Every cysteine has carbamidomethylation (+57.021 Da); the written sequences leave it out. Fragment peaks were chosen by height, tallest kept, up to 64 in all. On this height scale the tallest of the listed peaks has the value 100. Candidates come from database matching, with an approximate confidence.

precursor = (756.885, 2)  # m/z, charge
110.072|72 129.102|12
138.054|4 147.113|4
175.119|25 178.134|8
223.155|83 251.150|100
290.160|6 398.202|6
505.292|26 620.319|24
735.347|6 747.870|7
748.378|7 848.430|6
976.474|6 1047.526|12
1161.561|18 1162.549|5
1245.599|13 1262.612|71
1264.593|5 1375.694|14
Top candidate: HLTNAQIDDAMKR
Confidence in the match: 0.99
Formula: C62H105N21O21S; Matched intensity: 91%; Cleavages seen: 10 of 12; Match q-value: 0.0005; Order not fixed by the main ion series: A10-K12
What each peak is: 175.119 = y1 | 505.292 = y4 | 620.319 = y5 | 735.347 = y6 | 848.430 = y7 | 976.474 = y8 | 1047.526 = y9 | 1161.561 = y10 | 1262.612 = y11 | 1375.694 = y12 | 251.150 = b2 | 1245.599 = y11-NH3 | 223.155 = a2 | 747.870 = prec-H2O++ | 748.378 = prec-NH3++ | 110.072 = imm. H

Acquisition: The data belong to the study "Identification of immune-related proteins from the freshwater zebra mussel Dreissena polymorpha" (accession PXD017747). The biological material was derived from Dreissena polymorpha. The proteins were cleaved with trypsin. For these measurements the instrument was Q Exactive HF.